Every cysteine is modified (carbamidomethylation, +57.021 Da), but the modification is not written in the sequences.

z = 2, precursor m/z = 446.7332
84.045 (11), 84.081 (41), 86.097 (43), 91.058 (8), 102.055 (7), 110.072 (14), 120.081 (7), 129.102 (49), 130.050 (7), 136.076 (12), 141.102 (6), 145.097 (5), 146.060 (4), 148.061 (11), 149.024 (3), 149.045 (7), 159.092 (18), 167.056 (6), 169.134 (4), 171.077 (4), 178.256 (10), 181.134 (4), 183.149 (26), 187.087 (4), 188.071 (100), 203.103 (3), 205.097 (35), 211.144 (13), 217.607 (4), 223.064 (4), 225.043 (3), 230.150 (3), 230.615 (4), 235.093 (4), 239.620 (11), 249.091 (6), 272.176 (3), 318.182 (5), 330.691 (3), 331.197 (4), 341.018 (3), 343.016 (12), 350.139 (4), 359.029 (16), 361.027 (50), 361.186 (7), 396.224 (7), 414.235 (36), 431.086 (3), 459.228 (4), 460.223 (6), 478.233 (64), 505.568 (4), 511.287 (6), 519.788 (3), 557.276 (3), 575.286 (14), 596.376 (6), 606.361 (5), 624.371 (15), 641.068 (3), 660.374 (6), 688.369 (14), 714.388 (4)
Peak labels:
205.10: y1 +W
318.18: y2 +L
230.15: b2 +KT
331.20: b3 +T
478.23: b4 +M(ox)
239.62: b4^2
575.29: b5 +P
688.37: b6 +L
187.09: y1-H2O
414.24: b4-CH4SO
460.22: b4-H2O
230.62: b4-H2O^2
511.29: b5-CH4SO
557.28: b5-H2O
624.37: b6-CH4SO
660.37: a6
350.14: internal TTM(ox)
459.23: internal TM(ox)PL
84.08: imm K-NH3
86.10: imm L/I
159.09: imm W
Proposed peptides:
- KTTM(ox)PLW (prob. 99%)
Modified residues: oxidation on M4
Calculated monoisotopic mass: 891.4524 Da
Precursor error: -0.6 ppm
Share of listed intensity explained: 42%
Bonds covered: 5 of 6
Protein: Alpha-S1-casein (CSN1S1, P02662)
Protein positions: 208-214

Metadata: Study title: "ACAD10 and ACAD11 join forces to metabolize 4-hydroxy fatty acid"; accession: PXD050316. Sample species: Homo sapiens. The sample: material: cell lysate affinity pull-down; extract: anti-HA pull-down. Enzyme: Glu-C. The fragmentation method was HCD, and the measurements were made on Orbitrap Fusion Lumos.